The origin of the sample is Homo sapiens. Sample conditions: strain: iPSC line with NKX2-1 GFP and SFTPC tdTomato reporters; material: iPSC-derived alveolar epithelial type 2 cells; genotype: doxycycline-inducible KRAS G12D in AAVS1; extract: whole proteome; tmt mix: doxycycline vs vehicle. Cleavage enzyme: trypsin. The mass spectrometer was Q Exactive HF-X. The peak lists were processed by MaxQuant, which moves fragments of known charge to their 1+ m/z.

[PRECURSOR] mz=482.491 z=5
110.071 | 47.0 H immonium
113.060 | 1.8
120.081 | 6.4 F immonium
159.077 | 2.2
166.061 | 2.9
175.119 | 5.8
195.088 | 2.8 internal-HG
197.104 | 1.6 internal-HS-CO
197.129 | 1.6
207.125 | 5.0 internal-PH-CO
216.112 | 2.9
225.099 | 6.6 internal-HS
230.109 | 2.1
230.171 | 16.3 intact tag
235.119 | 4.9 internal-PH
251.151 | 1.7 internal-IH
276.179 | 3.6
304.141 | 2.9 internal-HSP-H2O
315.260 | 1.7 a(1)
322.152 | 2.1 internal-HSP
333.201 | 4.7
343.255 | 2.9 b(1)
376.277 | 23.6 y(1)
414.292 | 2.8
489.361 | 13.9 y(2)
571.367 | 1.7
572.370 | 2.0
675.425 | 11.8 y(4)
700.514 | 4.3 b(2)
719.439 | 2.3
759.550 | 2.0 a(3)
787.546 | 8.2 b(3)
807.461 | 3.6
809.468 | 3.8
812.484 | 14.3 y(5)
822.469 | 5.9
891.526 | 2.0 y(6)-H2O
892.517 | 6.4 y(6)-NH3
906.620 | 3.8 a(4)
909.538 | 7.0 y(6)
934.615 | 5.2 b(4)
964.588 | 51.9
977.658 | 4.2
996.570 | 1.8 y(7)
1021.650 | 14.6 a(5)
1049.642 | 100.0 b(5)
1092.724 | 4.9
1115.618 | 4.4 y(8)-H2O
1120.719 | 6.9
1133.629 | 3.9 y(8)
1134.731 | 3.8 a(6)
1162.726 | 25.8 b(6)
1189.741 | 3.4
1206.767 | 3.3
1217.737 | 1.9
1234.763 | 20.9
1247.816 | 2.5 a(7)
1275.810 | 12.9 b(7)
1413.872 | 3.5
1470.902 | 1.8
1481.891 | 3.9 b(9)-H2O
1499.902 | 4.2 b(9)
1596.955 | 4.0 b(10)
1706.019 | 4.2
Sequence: (tmt)-IK(tmt)SFDLIHSPHGELK(tmt)
Conf.: 99%
Lower-ranked matches: none in contention
Chemical formula: C103[13C]12H185N24[15N]3O28 | Explained intensity: 71% | Bond coverage: 13 of 14 | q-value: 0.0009 | Neutral mass: 2407.419 Da | Order not shown by the fragments: G12-E13